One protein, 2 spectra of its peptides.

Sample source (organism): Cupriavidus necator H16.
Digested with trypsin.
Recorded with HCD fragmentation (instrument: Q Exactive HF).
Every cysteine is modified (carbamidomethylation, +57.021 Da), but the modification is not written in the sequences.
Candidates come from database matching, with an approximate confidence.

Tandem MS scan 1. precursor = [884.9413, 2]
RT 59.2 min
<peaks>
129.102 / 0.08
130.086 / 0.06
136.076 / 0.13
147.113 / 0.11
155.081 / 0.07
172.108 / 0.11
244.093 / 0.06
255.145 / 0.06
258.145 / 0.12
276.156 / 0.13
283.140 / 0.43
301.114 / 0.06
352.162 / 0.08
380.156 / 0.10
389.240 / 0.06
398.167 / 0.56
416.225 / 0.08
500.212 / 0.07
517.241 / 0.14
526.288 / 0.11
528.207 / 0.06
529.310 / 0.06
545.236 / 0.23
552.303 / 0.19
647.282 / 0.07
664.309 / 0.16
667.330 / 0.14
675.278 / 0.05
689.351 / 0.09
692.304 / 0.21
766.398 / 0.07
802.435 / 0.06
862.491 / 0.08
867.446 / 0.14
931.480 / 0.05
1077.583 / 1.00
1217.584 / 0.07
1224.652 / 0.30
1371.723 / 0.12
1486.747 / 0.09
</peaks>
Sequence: PGQDFFPLTVDYIEK - 0.99
Assigned peaks: y1 (147.11), y2 (276.16), y3 (389.24), y4 (552.30), y5 (667.33), y6 (766.40), y7 (867.45), y9 (1077.58), y10 (1224.65), y11 (1371.72), y12 (1486.75), b2 (155.08), b3 (283.14), b4 (398.17), b5 (545.24), b6 (692.30), b11 (1217.58), y1-H2O (129.10), y1-NH3 (130.09), y2-H2O (258.15), b4-H2O (380.16), b5-NH3 (528.21), b6-NH3 (675.28), a3 (255.15), a5 (517.24), a6 (664.31), int QD (244.09), int GQD (301.11), int PLTVD (526.29), int PLTVDY (689.35), Y immonium (136.08)

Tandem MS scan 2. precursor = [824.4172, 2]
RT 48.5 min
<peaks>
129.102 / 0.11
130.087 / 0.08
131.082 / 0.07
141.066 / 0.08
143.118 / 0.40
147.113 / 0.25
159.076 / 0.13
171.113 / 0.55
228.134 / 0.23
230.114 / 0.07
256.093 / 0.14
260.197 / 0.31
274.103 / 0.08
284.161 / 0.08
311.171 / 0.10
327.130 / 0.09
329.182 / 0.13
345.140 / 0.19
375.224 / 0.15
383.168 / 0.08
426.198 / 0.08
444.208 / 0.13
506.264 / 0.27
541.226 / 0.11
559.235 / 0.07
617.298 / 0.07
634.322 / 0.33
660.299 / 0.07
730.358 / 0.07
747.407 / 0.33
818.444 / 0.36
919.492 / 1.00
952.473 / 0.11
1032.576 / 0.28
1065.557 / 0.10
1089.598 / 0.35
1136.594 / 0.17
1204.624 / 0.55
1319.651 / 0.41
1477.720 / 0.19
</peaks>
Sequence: VAGTDN[+0.9840]GITALQMDIK - 0.99
Assigned peaks: y1 (147.11), y2 (260.20), y3 (375.22), y4 (506.26), y5 (634.32), y6 (747.41), y7 (818.44), y8 (919.49), y9 (1032.58), y10 (1089.60), y11 (1204.62), y12 (1319.65), y14 (1477.72), b2 (171.11), b3 (228.13), b4 (329.18), b5 (444.21), b6 (559.24), y1-H2O (129.10), y1-NH3 (130.09), y5-NH3 (617.30), y14-H2O++ (730.36), b4-H2O (311.17), b5-H2O (426.20), b6-H2O (541.23), a2 (143.12), int GT-CO (131.08), int GT-H2O (141.07), int GT (159.08), int AGT (230.11), int GTD-H2O (256.09), int GTD (274.10), int AGTD (345.14)

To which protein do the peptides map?
Polyribonucleotide nucleotidyltransferase (pnp, Q0KCT4).

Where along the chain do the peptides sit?
PGQDFFPLTVDYIEK (54-68), VAGTDNGITALQMDIK (497-512).

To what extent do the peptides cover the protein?
31 of 723 residues; coverage 4%.